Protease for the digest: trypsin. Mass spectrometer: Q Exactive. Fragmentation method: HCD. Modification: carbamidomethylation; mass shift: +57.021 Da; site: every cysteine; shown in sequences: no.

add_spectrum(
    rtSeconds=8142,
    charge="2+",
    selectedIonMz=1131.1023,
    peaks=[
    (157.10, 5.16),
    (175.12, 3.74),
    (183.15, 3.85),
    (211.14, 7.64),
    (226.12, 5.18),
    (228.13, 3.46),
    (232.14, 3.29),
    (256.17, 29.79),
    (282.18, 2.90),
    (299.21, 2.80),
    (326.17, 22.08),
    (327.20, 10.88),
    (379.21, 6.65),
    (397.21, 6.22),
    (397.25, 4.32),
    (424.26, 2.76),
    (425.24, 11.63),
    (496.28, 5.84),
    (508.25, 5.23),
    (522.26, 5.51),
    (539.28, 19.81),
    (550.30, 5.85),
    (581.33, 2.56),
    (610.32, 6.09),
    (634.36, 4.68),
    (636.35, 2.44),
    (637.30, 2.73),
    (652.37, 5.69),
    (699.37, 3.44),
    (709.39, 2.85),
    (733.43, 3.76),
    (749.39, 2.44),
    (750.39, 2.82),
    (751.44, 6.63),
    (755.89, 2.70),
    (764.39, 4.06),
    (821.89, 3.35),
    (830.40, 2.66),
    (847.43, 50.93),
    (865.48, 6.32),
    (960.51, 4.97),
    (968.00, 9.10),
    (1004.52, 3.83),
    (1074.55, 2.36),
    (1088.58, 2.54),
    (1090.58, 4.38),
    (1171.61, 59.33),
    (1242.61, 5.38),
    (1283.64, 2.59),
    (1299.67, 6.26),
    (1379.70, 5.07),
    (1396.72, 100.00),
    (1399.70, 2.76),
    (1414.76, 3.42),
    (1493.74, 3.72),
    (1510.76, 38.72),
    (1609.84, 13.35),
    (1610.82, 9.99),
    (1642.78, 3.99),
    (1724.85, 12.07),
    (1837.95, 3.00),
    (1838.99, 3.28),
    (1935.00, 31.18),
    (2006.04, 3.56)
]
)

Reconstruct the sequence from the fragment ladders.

The precursor sits at m/z 1131.1023 with charge 2+, so the neutral mass is 2260.190 Da.

y series, C-terminal end first, starting from the mass of water plus a proton (19.018):
y1 175.12: +156.10 = R
y2 232.14: +57.02 = G
y3 379.21: +147.07 = F
y4 508.25: +129.04 = E
y5 637.30: +129.05 = E
y6 750.39: +113.09 = L/I
y7 847.43: +97.04 = P
y8 960.51: +113.08 = L/I
y9 1074.55: +114.04 = N
y10 1171.61: +97.06 = P
y11 1299.67: +128.06 = Q
y12 1396.72: +97.05 = P
y13 1510.76: +114.04 = N
y14 1609.84: +99.08 = V
y15 1724.85: +115.01 = D
y16 1837.95: +113.10 = L/I
y17 1935.00: +97.05 = P
y18 2006.04: +71.04 = A
Last y ion to whole peptide (MH+): 255.16 = possibly R + V (order not shown)

Take a proton (1.007) as the start and read the b series from the N-terminus:
b 157.10: +156.09 = possibly R, or G + V (order not shown)
b 256.17: +99.07 = V
b 327.20: +71.03 = A
b 424.26: +97.06 = P
b 652.37: +228.11 = possibly D + L/I, or E + V, or M + P (order not shown)
b 751.44: +99.07 = V
b 865.48: +114.04 = N
b 1090.58: +225.10 = possibly P + Q (order not shown)
b 1414.76: +324.18 = a gap, not read here

Sequence with mass gaps: [156.09]VAPLDVNPQPNLPLEEFGR. Leu and Ile weigh the same, so both are written L.

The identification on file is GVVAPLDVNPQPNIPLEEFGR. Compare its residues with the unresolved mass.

- GV: calculated 156.090, observed 156.09
Total: 2260.185 Da calculated, 2260.190 Da from the precursor.

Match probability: 99%
Explained peaks: 1396.72 is y12, 1171.61 is y10, 847.43 is y7, 1510.76 is y13, 1935.00 is y17, 256.17 is b3, 326.17 is int PLD, 539.28 is int PLDVN, 1609.84 is y14, 1724.85 is y15, 425.24 is int PLDV, 327.20 is b4, 968.00 is y17++, 211.14 is int PL, 379.21 is y3, 751.44 is b8, 865.48 is b9, 1299.67 is y11, 397.21 is int APLD, 550.30 is int PQPNI, 652.37 is b7, 508.25 is y4, 226.12 is int PQ, 157.10 is b2, 1379.70 is y12-NH3, 960.51 is y8, 634.36 is b7-H2O, 1090.58 is b11, 183.15 is int PL-CO, 733.43 is b8-H2O, 175.12 is y1, 1493.74 is y13-NH3, 2006.04 is y18, 228.13 is int NI, 1414.76 is b14, 232.14 is y2, 1837.95 is y16, 282.18 is int APL, 750.39 is y6, 299.21 is a4, 424.26 is b5, 637.30 is y5, 755.89 is y13++, 830.40 is y7-NH3, 1074.55 is y9